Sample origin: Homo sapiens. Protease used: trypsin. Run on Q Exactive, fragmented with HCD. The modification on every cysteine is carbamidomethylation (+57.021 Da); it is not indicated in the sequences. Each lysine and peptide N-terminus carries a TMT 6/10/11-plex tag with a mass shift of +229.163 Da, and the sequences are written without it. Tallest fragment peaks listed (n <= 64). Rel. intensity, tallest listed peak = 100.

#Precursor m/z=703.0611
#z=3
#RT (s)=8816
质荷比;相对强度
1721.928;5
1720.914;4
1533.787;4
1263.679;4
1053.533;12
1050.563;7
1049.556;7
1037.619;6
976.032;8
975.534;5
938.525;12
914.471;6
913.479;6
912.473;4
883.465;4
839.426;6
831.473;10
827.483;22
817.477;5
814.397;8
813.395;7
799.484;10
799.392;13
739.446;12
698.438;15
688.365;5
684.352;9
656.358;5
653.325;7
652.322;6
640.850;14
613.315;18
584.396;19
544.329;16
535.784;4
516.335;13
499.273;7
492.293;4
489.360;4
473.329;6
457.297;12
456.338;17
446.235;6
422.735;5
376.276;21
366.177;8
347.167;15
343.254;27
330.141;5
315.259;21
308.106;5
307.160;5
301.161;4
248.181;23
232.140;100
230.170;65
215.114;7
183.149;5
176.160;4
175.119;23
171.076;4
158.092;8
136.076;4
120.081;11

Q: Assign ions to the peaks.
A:
  175.119 y1 +R
  232.140 y2 +G
  347.167 y3 +N[+0.9840]
  446.235 y4 +V
  688.365 y6 +LE
  422.735 y7^2 +R
  535.784 y9^2 +PE
  640.850 y11^2 +PL
  343.254 b1 +I
  456.338 b2 +L
  584.396 b3 +Q
  698.438 b4 +N
  827.483 b5 +E
  1037.619 b7 +PL
  831.473 b12^2
  938.525 b14^2 +VN[+0.9840]
  158.092 y1-NH3
  215.114 y2-NH3
  330.141 y3-NH3
  1053.533 y9-NH3
  1263.679 y11-NH3
  315.259 a1
  799.484 a5
  230.170 whole tag

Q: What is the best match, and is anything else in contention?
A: ILQNEPLPERLEVN[+0.9840]GR [high, 99%]

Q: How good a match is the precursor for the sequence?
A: The mass error is -1.0 ppm, as the calculated m/z is 703.0618.

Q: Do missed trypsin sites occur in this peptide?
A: 1 missed: after R10.

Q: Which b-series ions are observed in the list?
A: b1, b2, b3, b4, b5, b7, b12 and b14.

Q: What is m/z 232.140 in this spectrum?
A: The signal at m/z 232.140 is annotated y2: the last 2 residues (GR), charge 1+.